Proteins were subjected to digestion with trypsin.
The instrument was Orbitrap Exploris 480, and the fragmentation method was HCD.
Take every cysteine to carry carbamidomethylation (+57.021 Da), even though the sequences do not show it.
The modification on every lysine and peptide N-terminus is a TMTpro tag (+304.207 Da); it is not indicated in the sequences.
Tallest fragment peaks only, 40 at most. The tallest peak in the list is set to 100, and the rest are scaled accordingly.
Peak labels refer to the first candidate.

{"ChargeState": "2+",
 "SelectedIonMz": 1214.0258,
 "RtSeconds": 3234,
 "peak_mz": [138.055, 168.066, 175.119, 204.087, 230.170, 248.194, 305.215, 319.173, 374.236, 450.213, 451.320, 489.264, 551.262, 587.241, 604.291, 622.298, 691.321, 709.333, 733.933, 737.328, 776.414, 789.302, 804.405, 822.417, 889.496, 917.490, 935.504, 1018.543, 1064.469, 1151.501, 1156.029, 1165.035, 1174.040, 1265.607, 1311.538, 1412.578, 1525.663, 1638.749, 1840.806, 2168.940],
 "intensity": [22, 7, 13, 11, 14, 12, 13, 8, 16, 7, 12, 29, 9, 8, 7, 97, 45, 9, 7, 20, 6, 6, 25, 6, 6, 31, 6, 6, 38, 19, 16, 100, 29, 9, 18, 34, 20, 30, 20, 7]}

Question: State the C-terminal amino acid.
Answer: Arginine (R).

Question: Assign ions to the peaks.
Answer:
m/z 175.119: y1 +R
m/z 319.173: y3 +GS
m/z 450.213: y4 +M
m/z 551.262: y5 +T
m/z 622.298: y6 +A
m/z 737.328: y7 +D
m/z 1064.469: y10 +PTE
m/z 1151.501: y11 +S
m/z 1311.538: y12 +C
m/z 1412.578: y13 +T
m/z 1525.663: y14 +L
m/z 1638.749: y15 +L
m/z 1840.806: y17 +SD
m/z 587.241: b2 +S(ph)D
m/z 789.302: b4 +SD
m/z 604.291: y6-H2O
m/z 489.264: b2-H3PO4
m/z 691.321: b4-H3PO4
m/z 804.405: b5-H3PO4
m/z 917.490: b6-H3PO4
m/z 1018.543: b7-H3PO4
m/z 1265.607: b9-H3PO4
m/z 1165.035: parent-H3PO4(2+)
m/z 305.215: whole tag

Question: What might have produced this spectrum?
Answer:
#1 S(ph)DSDLLTCSPTEDATMGSR, 0.99

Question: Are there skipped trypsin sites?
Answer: No site was missed.

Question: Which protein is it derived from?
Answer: Ankyrin repeat and SAM domain-containing protein 1A (ANKS1A, Q92625), residues 626 to 644.

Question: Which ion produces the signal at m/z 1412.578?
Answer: The identity of the m/z 1412.578 peak is y13: the last 13 residues (TCSPTEDATMGSR), charge 1+.